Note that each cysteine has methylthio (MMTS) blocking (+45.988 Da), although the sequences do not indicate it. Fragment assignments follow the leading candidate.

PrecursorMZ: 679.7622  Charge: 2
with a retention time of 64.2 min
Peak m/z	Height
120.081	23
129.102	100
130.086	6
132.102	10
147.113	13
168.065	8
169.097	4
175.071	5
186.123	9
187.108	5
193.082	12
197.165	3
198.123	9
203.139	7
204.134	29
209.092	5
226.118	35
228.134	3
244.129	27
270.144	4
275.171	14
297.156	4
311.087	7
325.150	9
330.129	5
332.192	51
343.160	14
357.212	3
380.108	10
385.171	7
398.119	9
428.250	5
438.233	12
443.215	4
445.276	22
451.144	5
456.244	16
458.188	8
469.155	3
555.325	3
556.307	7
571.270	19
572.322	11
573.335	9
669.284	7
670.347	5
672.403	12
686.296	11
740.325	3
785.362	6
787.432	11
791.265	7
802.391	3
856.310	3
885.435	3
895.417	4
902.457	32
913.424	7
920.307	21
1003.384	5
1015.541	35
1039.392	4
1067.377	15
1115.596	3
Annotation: {"y2 +SS": 193.082, "b6": 791.265, "b7 +E": 920.307, "b8 +F": 1067.377, "y2-18": 175.071, "b7-64": 856.310, "b8-64": 1003.384, "Imm-F": 120.081}
Candidate peptides: {"HFDM[Oxidation]EDEFVSS": 0.70}
Measured neutral mass: 1357.510 Da

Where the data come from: The sample was sourced from Marchantia polymorpha. Enzyme: trypsin. The mass spectrometer used was Orbitrap Exploris 480, with HCD as the fragmentation method.